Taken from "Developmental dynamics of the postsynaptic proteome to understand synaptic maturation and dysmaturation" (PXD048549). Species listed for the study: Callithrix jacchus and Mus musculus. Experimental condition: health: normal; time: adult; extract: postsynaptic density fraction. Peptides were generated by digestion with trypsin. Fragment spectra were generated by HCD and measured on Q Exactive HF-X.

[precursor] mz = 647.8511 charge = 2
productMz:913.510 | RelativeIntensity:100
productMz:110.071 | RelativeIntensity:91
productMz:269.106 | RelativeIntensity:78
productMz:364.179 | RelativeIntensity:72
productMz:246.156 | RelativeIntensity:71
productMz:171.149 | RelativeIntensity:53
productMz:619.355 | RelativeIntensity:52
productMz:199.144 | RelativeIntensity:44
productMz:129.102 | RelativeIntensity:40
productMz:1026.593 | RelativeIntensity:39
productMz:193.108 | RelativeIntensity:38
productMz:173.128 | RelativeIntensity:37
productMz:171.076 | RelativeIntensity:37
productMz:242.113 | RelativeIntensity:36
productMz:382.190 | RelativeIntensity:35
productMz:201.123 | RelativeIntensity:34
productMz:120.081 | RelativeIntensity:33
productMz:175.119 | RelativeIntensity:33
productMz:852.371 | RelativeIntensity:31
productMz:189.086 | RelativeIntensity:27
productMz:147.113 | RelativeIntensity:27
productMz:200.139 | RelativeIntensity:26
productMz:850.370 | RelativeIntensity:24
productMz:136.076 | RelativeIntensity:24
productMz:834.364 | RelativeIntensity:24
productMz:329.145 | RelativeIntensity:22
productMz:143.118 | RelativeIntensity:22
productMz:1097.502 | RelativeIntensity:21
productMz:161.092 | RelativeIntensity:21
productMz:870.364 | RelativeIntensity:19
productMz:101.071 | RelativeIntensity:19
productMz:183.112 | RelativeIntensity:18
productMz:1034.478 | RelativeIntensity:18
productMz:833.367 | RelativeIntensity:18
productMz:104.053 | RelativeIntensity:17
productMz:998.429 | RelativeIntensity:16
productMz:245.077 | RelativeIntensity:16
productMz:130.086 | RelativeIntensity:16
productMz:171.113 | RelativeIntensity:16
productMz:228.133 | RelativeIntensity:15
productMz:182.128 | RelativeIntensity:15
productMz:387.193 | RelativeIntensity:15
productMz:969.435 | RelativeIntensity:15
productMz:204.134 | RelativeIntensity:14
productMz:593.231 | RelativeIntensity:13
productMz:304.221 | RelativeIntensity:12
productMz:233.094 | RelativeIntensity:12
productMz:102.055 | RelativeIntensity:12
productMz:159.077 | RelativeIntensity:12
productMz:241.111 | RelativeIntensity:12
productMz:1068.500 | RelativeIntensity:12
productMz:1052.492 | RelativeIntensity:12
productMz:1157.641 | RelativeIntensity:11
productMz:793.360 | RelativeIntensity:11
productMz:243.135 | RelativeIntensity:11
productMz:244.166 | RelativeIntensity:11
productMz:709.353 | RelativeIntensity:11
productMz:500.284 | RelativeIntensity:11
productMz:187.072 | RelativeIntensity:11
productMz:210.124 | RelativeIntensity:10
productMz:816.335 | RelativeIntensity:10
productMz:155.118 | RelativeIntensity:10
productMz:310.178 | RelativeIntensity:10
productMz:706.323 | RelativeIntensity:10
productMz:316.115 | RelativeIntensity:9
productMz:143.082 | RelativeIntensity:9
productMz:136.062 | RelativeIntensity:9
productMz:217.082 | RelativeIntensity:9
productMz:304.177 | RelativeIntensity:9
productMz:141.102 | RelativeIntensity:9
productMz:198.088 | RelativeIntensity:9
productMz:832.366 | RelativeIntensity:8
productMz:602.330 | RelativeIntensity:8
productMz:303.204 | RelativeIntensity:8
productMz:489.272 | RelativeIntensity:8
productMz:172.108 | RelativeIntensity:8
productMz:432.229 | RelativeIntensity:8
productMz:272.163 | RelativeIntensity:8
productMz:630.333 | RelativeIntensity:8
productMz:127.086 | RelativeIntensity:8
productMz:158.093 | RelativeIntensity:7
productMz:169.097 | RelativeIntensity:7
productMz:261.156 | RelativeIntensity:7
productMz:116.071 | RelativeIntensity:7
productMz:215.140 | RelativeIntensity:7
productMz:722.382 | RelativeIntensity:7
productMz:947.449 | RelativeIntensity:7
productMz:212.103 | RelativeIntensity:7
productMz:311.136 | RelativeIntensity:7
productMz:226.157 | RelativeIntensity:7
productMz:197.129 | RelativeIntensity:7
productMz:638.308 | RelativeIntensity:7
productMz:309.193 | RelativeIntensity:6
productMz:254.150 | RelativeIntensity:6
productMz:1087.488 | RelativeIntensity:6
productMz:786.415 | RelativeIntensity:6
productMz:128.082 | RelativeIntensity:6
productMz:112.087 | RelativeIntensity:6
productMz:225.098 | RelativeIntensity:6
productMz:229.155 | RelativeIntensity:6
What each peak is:
mz,ion
175.119,y1
913.510,y8
1026.593,y9
1157.641,y10
269.106,b2
382.190,b3
158.093,y1-NH3
364.179,b3-H2O
241.111,a2
101.071,immonium Q
102.055,immonium E
104.053,immonium M
110.071,immonium H
112.087,immonium R-NH3
Rank 1: HMIPTEALQVR (prob. 90%)
Theoretical neutral mass: 1293.6863 Da
Precursor mass error: +1.0 ppm
Intensity explained: 28%
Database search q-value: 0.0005
Neutral mass: 1293.688 Da
Order taken from the database: P4-V10